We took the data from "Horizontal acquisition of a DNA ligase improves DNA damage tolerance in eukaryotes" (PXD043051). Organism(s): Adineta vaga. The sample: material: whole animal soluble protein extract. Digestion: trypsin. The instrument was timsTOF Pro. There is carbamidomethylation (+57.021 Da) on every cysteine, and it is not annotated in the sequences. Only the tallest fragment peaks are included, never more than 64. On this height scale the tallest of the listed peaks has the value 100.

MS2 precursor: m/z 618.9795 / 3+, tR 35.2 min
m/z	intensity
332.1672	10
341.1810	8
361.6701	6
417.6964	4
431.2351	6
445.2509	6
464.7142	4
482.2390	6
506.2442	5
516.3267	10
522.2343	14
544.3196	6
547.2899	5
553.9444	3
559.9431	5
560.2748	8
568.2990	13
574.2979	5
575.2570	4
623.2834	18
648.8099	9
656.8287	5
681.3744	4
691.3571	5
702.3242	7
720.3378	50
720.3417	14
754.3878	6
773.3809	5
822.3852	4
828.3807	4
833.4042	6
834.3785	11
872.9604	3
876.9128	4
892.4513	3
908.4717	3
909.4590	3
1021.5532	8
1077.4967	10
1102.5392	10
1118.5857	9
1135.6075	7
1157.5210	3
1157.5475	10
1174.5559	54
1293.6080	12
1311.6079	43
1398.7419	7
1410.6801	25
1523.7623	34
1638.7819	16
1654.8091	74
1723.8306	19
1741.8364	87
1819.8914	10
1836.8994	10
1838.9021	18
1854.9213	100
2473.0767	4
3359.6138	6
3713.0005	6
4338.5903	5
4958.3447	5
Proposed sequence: LSMLVHPDKNPTMTDR
Confidence in the match: 99%
Other candidates: -
Modifications: none
Chemical formula: C78H131N23O25S2
Calculated mass: 1853.9128 Da
Explained intensity: 74%
Cleavages seen: 11 of 15
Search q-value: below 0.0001
Precursor neutral mass: 1853.917 Da
Assignments: 332.1672 (b3), 341.1810 (int PDK), 417.6964 (y7 2+), 431.2351 (int SMLV), 445.2509 (b4), 516.3267 (a5), 522.2343 (y4), 544.3196 (b5), 568.2990 (b10 2+), 623.2834 (y5), 681.3744 (b6), 702.3242 (y6-H2O), 720.3378 (y6), 834.3785 (y7), 1021.5532 (b9), 1077.4967 (y9), 1118.5857 (b10-NH3), 1135.6075 (b10), 1157.5210 (y10-NH3), 1174.5559 (y10), 1293.6080 (y11-H2O), 1311.6079 (y11), 1410.6801 (y12), 1523.7623 (y13), 1654.8091 (y14), 1723.8306 (y15-H2O), 1741.8364 (y15), 1854.9213 (parent)